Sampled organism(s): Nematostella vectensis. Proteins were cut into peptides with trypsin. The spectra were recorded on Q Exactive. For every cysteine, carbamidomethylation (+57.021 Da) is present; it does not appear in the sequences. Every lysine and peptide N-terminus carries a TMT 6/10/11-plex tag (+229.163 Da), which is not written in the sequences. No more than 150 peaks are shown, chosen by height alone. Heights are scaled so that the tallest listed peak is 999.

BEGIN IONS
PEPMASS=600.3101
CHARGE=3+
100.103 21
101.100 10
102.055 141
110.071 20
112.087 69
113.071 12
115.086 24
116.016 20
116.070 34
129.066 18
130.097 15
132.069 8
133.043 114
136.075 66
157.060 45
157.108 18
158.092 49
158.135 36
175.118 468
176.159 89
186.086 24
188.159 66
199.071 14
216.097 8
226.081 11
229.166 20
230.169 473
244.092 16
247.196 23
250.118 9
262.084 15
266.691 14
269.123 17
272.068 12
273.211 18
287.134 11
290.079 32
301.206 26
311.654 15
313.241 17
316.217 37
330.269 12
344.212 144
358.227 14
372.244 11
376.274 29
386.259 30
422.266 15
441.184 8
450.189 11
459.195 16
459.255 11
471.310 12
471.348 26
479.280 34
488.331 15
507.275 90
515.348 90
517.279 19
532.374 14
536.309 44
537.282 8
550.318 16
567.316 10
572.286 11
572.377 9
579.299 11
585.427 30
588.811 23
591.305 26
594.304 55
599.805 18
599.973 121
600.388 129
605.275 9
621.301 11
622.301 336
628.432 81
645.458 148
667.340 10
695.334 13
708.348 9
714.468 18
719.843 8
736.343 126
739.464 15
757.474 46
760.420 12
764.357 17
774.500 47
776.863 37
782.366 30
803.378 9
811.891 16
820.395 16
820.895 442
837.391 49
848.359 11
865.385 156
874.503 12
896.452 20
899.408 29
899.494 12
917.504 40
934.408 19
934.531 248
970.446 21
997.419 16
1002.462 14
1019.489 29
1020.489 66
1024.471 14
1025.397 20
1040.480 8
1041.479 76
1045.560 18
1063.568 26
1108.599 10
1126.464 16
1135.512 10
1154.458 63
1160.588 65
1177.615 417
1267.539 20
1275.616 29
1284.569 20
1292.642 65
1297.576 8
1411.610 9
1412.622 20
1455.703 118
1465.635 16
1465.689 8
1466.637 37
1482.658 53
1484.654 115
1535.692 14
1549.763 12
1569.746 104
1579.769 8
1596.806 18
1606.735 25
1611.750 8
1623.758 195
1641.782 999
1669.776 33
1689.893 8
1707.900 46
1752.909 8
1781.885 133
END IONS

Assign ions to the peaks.
175.118 (y1 +R), 532.374 (y2 +K), 266.691 (y2^2), 645.458 (y3 +L), 774.500 (y4 +E), 934.531 (y5 +C), 1063.568 (y6 +E), 1177.615 (y7 +N), 1292.642 (y8 +D), 1455.703 (y9 +Y), 344.212 (b1 +N), 507.275 (b2 +Y), 622.301 (b3 +D), 736.343 (b4 +N), 865.385 (b5 +E), 1154.458 (b7 +CE), 1267.539 (b8 +L), 157.108 (y1-H2O), 158.092 (y1-NH3), 515.348 (y2-NH3), 628.432 (y3-NH3), 757.474 (y4-NH3), 917.504 (y5-NH3), 459.255 (y5-NH3^2), 1045.560 (y6-H2O), 1160.588 (y7-NH3), 1275.616 (y8-NH3), 719.843 (y9-NH3^2), 605.275 (b3-NH3), 848.359 (b5-NH3), 316.217 (a1), 479.280 (a2), 708.348 (a4), 837.391 (a5), 1126.464 (a7), 594.304 (precursor-H2O^3), 216.097 (internal-NE-CO), 226.081 (internal-NE-H2O), 244.092 (internal-NE), 262.084 (internal-EC-CO), 272.068 (internal-EC-H2O), 290.079 (internal-EC), 471.348 (internal-LK), 600.388 (internal-ELK), 760.420 (internal-CELK), 102.055 (imm(E)), 112.087 (imm(R-NH3)), 133.043 (imm(C(cam))), 136.075 (imm(Y)), 230.169 (tag ion)

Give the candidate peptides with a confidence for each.
1. NYDNECELKR: 99%

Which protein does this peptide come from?
Kazal-like domain-containing protein (NEMVEDRAFT_v1g107451, A7S7C6), residues 61 to 70 (not unique: other genes encoding it, 3).

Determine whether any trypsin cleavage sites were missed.
Yes: after K9 (1 in all).